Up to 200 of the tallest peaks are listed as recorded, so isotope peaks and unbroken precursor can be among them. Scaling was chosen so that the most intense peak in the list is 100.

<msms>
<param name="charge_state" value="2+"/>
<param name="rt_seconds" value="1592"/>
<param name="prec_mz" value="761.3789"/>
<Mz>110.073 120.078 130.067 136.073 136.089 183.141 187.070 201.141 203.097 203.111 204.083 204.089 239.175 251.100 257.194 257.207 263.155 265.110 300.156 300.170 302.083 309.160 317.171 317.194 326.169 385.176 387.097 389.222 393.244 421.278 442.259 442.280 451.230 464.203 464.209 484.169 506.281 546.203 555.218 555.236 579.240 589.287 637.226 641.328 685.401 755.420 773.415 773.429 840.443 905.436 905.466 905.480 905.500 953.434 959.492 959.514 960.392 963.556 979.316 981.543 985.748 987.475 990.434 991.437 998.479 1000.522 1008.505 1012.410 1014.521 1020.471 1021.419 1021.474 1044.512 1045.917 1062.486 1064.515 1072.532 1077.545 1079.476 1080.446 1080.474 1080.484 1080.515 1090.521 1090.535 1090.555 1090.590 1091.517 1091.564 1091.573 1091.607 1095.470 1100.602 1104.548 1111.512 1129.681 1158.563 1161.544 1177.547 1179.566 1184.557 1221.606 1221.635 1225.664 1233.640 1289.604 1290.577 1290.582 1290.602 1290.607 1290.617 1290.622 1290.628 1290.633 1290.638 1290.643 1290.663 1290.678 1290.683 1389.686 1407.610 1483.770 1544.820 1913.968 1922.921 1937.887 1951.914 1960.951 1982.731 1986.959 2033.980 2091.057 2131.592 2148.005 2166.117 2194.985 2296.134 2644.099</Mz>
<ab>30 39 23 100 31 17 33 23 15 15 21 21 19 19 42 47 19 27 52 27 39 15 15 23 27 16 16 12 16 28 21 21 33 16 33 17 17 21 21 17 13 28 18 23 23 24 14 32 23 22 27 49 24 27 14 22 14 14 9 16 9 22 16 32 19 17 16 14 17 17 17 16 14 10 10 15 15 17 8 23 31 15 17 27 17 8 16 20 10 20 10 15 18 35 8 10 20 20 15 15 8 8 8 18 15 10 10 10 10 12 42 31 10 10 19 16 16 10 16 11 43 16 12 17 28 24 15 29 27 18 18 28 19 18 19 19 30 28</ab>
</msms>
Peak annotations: 136.07 -> imm(Y); 187.07 -> b2; 300.16 -> b3; 442.26 -> y4; 589.29 -> b10^2; 685.40 -> y6; 905.47 -> y8; 1062.49 -> b9-18; 1080.47 -> b9; 1091.57 -> y9; 1177.55 -> b10; 1290.62 -> b11; 1389.69 -> b12
Ranking:
1. GEIMWGYKDPLVN (prob. 99%)
Modifications: none
Precursor error: +6.5 ppm
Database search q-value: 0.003
Protein match: Scavenger receptor class B member 1 (SCARB1, Q8WTV0)
Species: Homo sapiens
Measured neutral mass: 1520.743 Da
Order taken from the database: G1-E2, G6-Y7, K8-D9

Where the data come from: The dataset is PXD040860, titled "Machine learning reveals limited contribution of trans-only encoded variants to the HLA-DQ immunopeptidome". The origin of the sample is Homo sapiens. No protease digestion was performed before the peptides were measured. Measurements were performed with TripleTOF 5600 as the instrument.